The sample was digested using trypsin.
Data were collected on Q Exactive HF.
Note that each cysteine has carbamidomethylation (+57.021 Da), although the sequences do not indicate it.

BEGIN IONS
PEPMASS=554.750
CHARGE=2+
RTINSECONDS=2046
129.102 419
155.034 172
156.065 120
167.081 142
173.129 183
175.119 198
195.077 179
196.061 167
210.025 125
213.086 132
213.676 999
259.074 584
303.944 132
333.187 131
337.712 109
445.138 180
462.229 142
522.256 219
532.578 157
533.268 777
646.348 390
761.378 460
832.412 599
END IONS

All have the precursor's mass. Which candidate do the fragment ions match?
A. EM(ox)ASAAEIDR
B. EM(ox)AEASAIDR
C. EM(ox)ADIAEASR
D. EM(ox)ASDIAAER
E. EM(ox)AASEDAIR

Choice C (EM(ox)ADIAEASR).

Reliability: 0.99
Peak labels: 533.27 is y5, 832.41 is y8, 259.07 is b2-H2O, 761.38 is y7, 646.35 is y6, 175.12 is y1, 445.14 is b4-H2O, 462.23 is y4, 213.09 is b2-CH4SO, 333.19 is y3